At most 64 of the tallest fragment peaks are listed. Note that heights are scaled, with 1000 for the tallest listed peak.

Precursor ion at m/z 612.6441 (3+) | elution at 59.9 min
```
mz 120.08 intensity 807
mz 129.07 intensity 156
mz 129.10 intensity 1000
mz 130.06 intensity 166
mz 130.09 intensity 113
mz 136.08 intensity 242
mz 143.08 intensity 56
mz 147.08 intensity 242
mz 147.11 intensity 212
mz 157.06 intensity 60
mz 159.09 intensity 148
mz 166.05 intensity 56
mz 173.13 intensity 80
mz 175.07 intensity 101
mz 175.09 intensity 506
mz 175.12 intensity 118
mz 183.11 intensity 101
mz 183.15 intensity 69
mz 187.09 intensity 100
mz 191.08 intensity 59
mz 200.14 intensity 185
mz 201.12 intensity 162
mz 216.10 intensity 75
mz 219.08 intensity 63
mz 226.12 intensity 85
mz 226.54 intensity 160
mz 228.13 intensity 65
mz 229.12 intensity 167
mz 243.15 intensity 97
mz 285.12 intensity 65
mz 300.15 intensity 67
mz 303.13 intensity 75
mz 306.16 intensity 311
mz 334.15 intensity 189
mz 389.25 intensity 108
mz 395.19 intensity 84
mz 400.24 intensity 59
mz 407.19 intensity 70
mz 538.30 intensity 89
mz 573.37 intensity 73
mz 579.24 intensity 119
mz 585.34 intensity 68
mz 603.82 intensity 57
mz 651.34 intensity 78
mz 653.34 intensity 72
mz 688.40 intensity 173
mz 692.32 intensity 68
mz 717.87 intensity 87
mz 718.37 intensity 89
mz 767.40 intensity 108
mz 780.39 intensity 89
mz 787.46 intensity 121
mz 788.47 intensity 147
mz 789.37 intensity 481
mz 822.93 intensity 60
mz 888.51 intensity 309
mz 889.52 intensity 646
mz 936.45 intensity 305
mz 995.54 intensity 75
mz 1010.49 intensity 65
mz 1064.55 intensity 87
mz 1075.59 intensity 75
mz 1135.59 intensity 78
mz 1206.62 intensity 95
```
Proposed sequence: SSQVEVAAKFPIGDMEK
Posterior probability: 0.99
PTMs: none
Chemical formula: C80H130N20O27S
Monoisotopic mass: 1834.9135 Da
Precursor error: -1.6 ppm
Share of listed intensity explained: 45%
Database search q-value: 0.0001
Source protein: Heat-inducible transcription repressor HrcA (hrcA, H9UEI4)
Observed mass: 1834.910 Da
Order not shown by the fragments: G13-D14, M15-E16
Fragment ions: 147.11 y1, 407.19 y3, 579.24 y5, 692.32 y6, 789.37 y7, 395.19 y7²⁺, 936.45 y8, 1064.55 y9, 1135.59 y10, 1206.62 y11, 603.82 y11²⁺, 653.34 y12²⁺, 717.87 y13²⁺, 767.40 y14²⁺, 175.07 b2, 303.13 b3, 129.10 y1-H2O, 130.09 y1-NH3, 157.06 b2-H2O, 285.12 b3-H2O, 147.08 a2, 300.15 internal EVA, 120.08 Imm-F, 718.37 y13²⁺ 13C

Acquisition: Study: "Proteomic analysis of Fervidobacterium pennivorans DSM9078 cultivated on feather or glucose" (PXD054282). Sampled organism(s): Fervidobacterium pennivorans DSM 9078. The sample: strain: DSM 9078; genome: CP003260. Proteolytic enzyme: trypsin. Instrument: Orbitrap Exploris 480.